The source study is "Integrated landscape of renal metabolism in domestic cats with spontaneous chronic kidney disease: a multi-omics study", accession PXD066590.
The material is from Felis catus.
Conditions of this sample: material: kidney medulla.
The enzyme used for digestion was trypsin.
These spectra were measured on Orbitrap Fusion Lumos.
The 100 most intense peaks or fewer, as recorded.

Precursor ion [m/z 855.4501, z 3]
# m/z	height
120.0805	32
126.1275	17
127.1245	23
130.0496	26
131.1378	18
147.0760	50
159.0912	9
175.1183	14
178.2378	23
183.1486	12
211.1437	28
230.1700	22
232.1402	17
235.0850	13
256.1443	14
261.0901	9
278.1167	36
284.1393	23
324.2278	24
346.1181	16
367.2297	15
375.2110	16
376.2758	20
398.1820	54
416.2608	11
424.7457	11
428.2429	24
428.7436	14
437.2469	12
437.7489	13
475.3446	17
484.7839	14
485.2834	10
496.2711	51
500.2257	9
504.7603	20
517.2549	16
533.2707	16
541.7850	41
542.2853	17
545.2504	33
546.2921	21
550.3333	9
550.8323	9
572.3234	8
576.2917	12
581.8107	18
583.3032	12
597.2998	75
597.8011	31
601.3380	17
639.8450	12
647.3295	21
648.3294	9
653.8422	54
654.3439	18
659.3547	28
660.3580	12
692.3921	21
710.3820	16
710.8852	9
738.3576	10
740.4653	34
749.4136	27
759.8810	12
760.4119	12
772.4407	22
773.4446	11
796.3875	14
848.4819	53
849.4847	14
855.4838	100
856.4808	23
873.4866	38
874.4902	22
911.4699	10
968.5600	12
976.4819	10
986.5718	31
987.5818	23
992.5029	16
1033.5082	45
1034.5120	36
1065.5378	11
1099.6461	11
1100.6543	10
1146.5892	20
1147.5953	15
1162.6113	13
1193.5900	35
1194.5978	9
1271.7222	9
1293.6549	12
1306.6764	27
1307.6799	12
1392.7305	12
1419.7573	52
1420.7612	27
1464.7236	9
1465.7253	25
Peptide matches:
  [+229.1629]-HEPVGVC[+57.0215]GQIIPWNFPLLMQ, probability 0.99
Chemical formula: C116[13C]4H183N28[15N]O29S2
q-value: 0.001
From protein: Aldehyde dehydrogenase domain-containing protein (ALDH2, A0ABI8ADG5)
Position in protein: 173-192
Organism: Felis catus
Order not shown by the fragments: P3-V4, P12-F15, P16-L18
Assigned peaks: 120.08: immonium F; 126.13: tag reporter; 127.12: tag reporter; 131.14: tag reporter; 147.08: y1; 159.09: immonium W; 230.17: whole tag; 261.09: y2-NH3; 278.12: y2; 324.23: IIP internal; 346.12: C[+57.0215]GQ internal; 367.23: b1; 375.21: b5++; 398.18: PWN internal; 424.75: b6++; 496.27: b2; 504.76: b7++; 533.27: b8++; 545.25: PWNF internal; 597.30: b9++; 597.80: b9++ isotope; 601.34: y5; 653.84: b10++; 654.34: b10++ isotope; 692.39: b4; 710.38: b11++; 710.89: b11++ isotope; 749.41: b5; 848.48: b6; 849.48: b6 isotope; 1065.54: b8; 1193.59: b9; 1194.60: b9 isotope; 1306.68: b10; 1307.68: b10 isotope; 1419.76: b11; 1420.76: b11 isotope